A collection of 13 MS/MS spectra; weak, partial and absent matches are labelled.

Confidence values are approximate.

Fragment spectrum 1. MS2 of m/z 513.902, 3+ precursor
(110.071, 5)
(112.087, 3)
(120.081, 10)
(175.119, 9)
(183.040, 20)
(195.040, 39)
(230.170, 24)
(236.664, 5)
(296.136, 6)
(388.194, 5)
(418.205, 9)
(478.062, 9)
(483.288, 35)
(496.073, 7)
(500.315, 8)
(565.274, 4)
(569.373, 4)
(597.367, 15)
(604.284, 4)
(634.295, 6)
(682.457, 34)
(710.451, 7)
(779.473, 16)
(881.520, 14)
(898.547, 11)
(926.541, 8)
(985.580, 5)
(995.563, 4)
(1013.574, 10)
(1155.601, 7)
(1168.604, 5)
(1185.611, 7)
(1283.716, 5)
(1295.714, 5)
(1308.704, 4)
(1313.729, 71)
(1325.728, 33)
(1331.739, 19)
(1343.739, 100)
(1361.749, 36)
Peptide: [+229.1629]-RGGPIS[+79.9663]FSSS[+79.9663]R (confidence 50%); or [+229.1629]-RGGPIS[+79.9663]FSS[+79.9663]SR (confidence 35%); or [+229.1629]-RGGPIS[+79.9663]FS[+79.9663]SSR (confidence 10%)
The site of the modification is ambiguous.
From protein: Myosin-10 (MYH10, P35580)
Matched peaks (top candidate): R-NH3 immonium 112.087 | F immonium 120.081 | y1 175.119 | tag ion 230.170 | y4-H3PO4 418.205 | b3-NH3 483.288 | b3 500.315 | y5-H3PO4 565.274 | a4 569.373 | b4 597.367 | b10-H3PO4++ 634.295 | a5 682.457 | b5 710.451 | b6-H3PO4 779.473 | b7-H3PO4 926.541 | b8-H3PO4 1013.574

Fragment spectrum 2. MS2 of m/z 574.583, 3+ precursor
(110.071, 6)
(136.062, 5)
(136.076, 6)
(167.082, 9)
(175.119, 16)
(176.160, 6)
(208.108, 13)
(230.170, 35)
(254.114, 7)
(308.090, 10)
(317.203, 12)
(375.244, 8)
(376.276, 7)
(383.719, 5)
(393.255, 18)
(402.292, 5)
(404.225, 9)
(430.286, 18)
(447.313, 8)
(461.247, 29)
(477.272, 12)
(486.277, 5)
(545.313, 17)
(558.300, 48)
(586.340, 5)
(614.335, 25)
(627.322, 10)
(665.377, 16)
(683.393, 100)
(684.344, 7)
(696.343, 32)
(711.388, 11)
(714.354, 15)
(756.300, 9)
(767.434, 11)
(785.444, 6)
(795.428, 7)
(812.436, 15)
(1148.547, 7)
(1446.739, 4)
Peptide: [+229.1629]-SLDS[+79.9663]PTSS[+79.9663]PGAGTR (confidence 90%)
Modified residues: a TMT 6/10/11-plex tag on the N-terminus, phosphorylation on S4 and phosphorylation on S8
Formula: C61[13C]4H111N18[15N]O31P2
From protein: GEM-interacting protein (GMIP, Q9P107)
Order taken from the database: S4-S8, A11-T13
Matched peaks: y1 175.119 | tag ion 230.170 | b1 317.203 | a2 402.292 | y4 404.225 | b2 430.286 | y5 461.247 | b3 545.313 | y6 558.300 | b4-H3PO4 614.335 | y7-H3PO4 627.322 | b5-H3PO4 711.388 | y8-H3PO4 714.354 | b6-H3PO4 812.436

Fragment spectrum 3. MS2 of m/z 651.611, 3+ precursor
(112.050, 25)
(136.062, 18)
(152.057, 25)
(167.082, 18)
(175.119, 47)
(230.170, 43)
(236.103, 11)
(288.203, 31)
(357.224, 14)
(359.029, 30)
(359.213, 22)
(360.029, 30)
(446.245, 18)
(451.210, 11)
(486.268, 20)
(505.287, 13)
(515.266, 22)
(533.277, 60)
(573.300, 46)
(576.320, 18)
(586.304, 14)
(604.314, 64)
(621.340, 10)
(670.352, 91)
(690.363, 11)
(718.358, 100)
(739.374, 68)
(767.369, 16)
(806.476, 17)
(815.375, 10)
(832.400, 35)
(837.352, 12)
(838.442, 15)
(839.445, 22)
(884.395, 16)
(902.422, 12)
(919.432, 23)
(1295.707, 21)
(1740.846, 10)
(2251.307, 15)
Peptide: [+229.1629]-ESSANNSVS[+79.9663]PSES[+79.9663]LR (confidence 95%)
Modified residues: a TMT 6/10/11-plex tag on the N-terminus, phosphorylation on S9 and phosphorylation on S13
Formula: C69[13C]4H124N21[15N]O36P2
From protein: Transducin-like enhancer protein 3 (TLE3, Q04726)
Order taken from the database: V8-S13
Matched peaks: y1 175.119 | tag ion 230.170 | y2 288.203 | y3-H3PO4 357.224 | b1 359.213 | b2 446.245 | y4-H3PO4 486.268 | a3 505.287 | b3-H2O 515.266 | b3 533.277 | y5-H3PO4 573.300 | a4 576.320 | b4-H2O 586.304 | b4 604.314 | y6-H3PO4 670.352 | a5 690.363 | b5 718.358 | b6-NH3 815.375 | b6 832.400 | y7-H3PO4 837.352 | b7 919.432

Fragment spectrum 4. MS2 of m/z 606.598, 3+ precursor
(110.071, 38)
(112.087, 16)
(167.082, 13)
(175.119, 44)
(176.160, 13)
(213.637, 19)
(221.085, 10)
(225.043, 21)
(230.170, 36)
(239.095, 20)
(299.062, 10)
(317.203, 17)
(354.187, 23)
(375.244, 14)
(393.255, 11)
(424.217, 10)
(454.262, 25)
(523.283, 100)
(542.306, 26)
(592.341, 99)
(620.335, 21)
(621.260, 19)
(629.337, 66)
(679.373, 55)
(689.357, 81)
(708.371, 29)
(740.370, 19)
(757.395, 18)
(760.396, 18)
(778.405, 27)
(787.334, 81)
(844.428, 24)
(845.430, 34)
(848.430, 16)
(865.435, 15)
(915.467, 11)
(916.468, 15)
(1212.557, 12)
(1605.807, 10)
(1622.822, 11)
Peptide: [+229.1629]-SHS[+79.9663]PSASQSGS[+79.9663]QLR (confidence 90%); or [+229.1629]-SHS[+79.9663]PSASQS[+79.9663]GSQLR (confidence 10%)
The site of the modification is ambiguous.
Modified residues: a TMT 6/10/11-plex tag on the N-terminus, phosphorylation on S3 and phosphorylation on S11
Formula: C64[13C]4H115N22[15N]O31P2
From protein: LIM domain only protein 7 (LMO7, Q8WWI1)
Order taken from the database: P4-L13
Matched peaks (top candidate): H immonium 110.071 | R-NH3 immonium 112.087 | y1 175.119 | tag ion 230.170 | b1 317.203 | b5-H3PO4++ 354.187 | b2 454.262 | b3-H3PO4 523.283 | y5-H3PO4 542.306 | b4-H3PO4 620.335 | b3 621.260 | y6-H3PO4 629.337 | y7-H3PO4 757.395 | b6-H3PO4 778.405 | b5-H2O 787.334 | y8-H3PO4 844.428 | b7-H3PO4 865.435 | y9-H3PO4 915.467

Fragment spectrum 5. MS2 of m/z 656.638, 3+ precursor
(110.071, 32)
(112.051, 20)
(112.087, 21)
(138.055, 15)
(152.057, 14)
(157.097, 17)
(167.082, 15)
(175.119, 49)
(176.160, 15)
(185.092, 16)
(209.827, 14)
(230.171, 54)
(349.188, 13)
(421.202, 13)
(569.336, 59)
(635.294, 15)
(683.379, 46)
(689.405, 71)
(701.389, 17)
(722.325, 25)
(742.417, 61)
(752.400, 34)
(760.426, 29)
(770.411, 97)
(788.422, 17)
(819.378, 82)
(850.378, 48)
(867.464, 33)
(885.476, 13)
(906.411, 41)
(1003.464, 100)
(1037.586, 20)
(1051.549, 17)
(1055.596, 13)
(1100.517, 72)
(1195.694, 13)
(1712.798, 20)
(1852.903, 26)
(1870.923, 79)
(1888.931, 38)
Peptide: [+229.1629]-RNSNS[+79.9663]PPSPSSMNQR (confidence 75%); or [+229.1629]-RNS[+79.9663]NSPPSPSSMNQR (confidence 20%)
The site of the modification is ambiguous.
From protein: Interferon regulatory factor 2-binding protein 2 (IRF2BP2, Q7Z5L9)
Matched peaks (top candidate): R-NH3 immonium 112.087 | int(PS-CO) 157.097 | int(PS-H2O) 167.082 | y1 175.119 | int(PS) 185.092 | tag ion 230.171 | b3-H2O 569.336 | y5 635.294 | b4-H2O 683.379 | b4 701.389 | y6 722.325 | b5-H3PO4 770.411 | y7 819.378 | b5-H2O 850.378 | b6-H3PO4 867.464 | y8 906.411 | y9 1003.464 | b8-H3PO4 1051.549 | y10 1100.517

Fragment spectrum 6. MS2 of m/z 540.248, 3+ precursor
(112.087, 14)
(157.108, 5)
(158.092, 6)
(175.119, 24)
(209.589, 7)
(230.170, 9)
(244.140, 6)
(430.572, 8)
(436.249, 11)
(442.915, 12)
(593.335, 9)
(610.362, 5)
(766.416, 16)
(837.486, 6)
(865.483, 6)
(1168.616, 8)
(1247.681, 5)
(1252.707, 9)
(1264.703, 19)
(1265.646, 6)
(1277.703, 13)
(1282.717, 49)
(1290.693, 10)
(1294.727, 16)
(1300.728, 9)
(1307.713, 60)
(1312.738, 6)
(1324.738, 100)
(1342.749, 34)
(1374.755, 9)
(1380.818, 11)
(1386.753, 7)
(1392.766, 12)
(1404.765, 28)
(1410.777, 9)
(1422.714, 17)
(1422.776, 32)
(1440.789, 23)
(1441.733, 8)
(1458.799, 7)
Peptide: [+229.1629]-SHRS[+79.9663]SVS[+79.9663]SVGAR (confidence 20%); or [+229.1629]-SHRSS[+79.9663]VS[+79.9663]SVGAR (confidence 20%); or [+229.1629]-SHRSS[+79.9663]VSS[+79.9663]VGAR (confidence 15%); or [+229.1629]-SHRSSVS[+79.9663]S[+79.9663]VGAR (confidence 15%)
The site of the modification is ambiguous.
Matched peaks (top candidate): R-NH3 immonium 112.087 | y1-H2O 157.108 | y1-NH3 158.092 | y1 175.119 | tag ion 230.170 | b2-H2O 436.249 | b3-NH3 593.335 | b3 610.362 | b5-H3PO4 766.416 | b6-H3PO4 865.483

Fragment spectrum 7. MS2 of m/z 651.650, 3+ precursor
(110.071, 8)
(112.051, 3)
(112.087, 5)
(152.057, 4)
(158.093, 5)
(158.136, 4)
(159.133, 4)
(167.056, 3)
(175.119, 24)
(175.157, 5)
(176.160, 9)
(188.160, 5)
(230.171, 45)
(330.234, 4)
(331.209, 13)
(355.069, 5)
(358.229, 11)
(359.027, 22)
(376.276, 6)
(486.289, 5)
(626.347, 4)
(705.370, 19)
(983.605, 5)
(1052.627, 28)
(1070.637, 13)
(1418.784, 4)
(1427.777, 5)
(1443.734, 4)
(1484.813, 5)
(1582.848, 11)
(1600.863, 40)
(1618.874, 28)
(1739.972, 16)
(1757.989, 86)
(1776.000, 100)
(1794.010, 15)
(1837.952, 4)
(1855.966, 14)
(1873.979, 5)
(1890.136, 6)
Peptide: [+229.1629]-QQAS[+79.9663]K[+229.1629]S[+79.9663]PYNGVR (confidence 80%)
Matched peaks: R-NH3 immonium 112.087 | y1-NH3 158.093 | y1 175.119 | tag ion 230.171 | a1 330.234 | y3 331.209 | b1 358.229 | b2 486.289 | b4-H3PO4 626.347 | y6 705.370 | b5-H3PO4 983.605

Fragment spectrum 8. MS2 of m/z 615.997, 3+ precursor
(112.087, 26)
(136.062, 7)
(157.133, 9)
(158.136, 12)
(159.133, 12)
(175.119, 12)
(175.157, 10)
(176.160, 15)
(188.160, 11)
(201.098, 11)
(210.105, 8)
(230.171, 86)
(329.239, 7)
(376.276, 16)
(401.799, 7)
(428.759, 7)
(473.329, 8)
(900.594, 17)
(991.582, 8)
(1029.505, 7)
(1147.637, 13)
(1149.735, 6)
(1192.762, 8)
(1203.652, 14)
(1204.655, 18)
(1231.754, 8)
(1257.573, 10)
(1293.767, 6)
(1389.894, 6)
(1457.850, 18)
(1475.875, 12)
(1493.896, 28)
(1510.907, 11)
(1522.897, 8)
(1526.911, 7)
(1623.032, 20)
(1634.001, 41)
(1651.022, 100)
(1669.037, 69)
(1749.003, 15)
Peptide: [+229.1629]-SLSRS[+79.9663]PLPS[+79.9663]RK[+229.1629] (confidence 15%); or [+229.1629]-SLS[+79.9663]RS[+79.9663]PLPSRK[+229.1629] (confidence 15%); or [+229.1629]-S[+79.9663]LSRS[+79.9663]PLPSRK[+229.1629] (confidence 10%); or [+229.1629]-SLS[+79.9663]RSPLPS[+79.9663]RK[+229.1629] (confidence 5%)
The site of the modification is ambiguous.
Matched peaks (top candidate): R-NH3 immonium 112.087 | tag ion 230.171 | y1 376.276

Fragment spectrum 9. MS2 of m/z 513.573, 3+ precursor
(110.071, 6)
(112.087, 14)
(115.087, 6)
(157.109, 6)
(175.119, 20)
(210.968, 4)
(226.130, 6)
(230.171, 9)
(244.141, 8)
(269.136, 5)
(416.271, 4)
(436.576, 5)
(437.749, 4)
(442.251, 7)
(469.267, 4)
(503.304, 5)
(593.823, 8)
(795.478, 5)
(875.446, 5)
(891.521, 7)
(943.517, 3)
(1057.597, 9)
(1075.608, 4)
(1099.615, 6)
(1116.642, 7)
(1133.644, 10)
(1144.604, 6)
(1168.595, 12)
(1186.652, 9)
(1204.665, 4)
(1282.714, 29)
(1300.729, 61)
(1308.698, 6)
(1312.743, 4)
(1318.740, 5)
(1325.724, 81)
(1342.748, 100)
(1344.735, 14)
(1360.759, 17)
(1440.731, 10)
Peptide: [+229.1629]-SVSSQRS[+79.9663]RS[+79.9663]R (confidence 55%); or [+229.1629]-SVSS[+79.9663]QRSRS[+79.9663]R (confidence 30%)
The site of the modification is ambiguous.
From protein: Bcl-2-associated transcription factor 1 (BCLAF1, Q9NYF8)
Matched peaks (top candidate): R-NH3 immonium 112.087 | y1-H2O 157.109 | y1 175.119 | tag ion 230.171 | y2-H3PO4 244.141 | b2 416.271 | b6++ 437.749 | b3 503.304 | b7-H3PO4 943.517 | b8-H3PO4 1099.615

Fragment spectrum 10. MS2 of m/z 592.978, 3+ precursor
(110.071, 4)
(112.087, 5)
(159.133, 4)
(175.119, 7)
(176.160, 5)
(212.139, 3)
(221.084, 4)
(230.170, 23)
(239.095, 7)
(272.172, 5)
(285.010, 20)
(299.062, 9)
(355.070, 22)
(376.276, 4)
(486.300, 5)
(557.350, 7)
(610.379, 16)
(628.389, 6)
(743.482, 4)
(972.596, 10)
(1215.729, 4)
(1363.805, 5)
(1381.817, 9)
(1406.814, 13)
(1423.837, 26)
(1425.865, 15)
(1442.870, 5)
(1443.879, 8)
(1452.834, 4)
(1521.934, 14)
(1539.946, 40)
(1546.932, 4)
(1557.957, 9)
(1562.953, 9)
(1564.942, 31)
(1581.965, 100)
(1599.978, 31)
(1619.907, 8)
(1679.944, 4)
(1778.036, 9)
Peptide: [+229.1629]-S[+79.9663]K[+229.1629]SLDS[+79.9663]RLPR (confidence 45%); or [+229.1629]-SK[+229.1629]S[+79.9663]LDS[+79.9663]RLPR (confidence 45%)
The site of the modification is ambiguous.
From protein: Cingulin (CGN, Q9P2M7)
Matched peaks (top candidate): R-NH3 immonium 112.087 | y1 175.119 | tag ion 230.170 | y2 272.172 | b5-H3PO4++ 486.300 | y5-H3PO4 610.379 | b3-H3PO4 743.482

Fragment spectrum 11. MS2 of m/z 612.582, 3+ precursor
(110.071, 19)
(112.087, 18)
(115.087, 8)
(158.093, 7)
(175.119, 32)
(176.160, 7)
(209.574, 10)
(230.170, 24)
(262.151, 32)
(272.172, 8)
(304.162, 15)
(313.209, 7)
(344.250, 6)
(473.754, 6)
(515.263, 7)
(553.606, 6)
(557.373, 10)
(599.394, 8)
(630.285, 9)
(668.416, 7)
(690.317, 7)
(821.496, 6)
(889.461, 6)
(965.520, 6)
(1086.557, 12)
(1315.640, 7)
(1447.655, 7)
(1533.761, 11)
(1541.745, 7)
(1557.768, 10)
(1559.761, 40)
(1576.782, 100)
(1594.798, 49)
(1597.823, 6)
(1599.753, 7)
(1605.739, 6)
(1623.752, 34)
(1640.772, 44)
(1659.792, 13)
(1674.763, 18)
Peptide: [+229.1629]-RGRS[+79.9663]YDS[+79.9663]SM[+15.9949]ESR (confidence 40%); or [+229.1629]-RGRS[+79.9663]YDSS[+79.9663]M[+15.9949]ESR (confidence 30%)
The site of the modification is ambiguous.
Matched peaks (top candidate): R-NH3 immonium 112.087 | y1-NH3 158.093 | y1 175.119 | tag ion 230.170 | y2 262.151 | b6-H3PO4++ 473.754 | b3 599.394 | b4-H3PO4 668.416

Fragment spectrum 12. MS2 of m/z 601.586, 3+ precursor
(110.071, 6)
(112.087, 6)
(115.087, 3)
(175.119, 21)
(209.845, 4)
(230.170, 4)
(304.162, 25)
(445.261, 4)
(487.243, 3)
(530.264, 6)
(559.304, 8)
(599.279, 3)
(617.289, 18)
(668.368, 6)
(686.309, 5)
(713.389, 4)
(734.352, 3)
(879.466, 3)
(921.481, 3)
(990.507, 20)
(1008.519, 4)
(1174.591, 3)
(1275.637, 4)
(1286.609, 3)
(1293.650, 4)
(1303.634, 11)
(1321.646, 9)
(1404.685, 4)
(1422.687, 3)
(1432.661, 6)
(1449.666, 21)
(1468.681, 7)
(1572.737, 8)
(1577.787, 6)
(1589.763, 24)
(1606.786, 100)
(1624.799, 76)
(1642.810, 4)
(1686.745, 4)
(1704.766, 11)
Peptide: [+229.1629]-SQNHS[+79.9663]RS[+79.9663]PSEER (confidence 95%)
Modified residues: a TMT 6/10/11-plex tag on the N-terminus, phosphorylation on S5 and phosphorylation on S7
Formula: C62[13C]4H110N23[15N]O31P2
From protein: Nuclear speckle splicing regulatory protein 1 (NSRP1, Q9H0G5)
Order taken from the database: S1-Q2, H4-S7, P8-E10
Matched peaks: H immonium 110.071 | R-NH3 immonium 112.087 | y1 175.119 | tag ion 230.170 | y2 304.162 | b2 445.261 | b3 559.304 | y5-H2O 599.279 | y5 617.289 | y6-H3PO4 686.309 | b6-H3PO4 921.481

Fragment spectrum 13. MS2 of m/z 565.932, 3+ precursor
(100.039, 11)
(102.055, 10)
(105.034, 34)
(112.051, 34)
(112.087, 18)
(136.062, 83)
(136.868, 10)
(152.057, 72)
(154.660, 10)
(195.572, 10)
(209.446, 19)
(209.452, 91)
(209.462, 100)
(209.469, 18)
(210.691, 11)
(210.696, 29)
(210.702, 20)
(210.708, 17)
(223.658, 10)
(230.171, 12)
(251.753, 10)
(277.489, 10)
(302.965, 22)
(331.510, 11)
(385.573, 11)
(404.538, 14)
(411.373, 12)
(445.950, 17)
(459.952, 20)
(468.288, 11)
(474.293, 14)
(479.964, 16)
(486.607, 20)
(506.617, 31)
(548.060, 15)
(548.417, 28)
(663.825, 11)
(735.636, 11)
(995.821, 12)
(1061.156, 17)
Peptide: [+42.0106]-MES[+79.9663]GK[+229.1629]TAS[+79.9663]PK[+229.1629] (confidence 30%); or [+42.0106]-MESGK[+229.1629]T[+79.9663]AS[+79.9663]PK[+229.1629] (confidence 25%)
The site of the modification is ambiguous.
Matched peaks (top candidate): E immonium 102.055 | tag ion 230.171

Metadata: Species sampled: Homo sapiens. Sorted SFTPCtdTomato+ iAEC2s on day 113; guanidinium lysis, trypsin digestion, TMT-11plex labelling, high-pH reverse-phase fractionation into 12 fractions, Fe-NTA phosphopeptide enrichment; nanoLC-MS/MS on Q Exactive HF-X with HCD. Proteins were subjected to digestion with trypsin. Instrument of acquisition: Q Exactive HF-X. Fragment m/z values are singly charged equivalents where a charge could be assigned, and as recorded otherwise.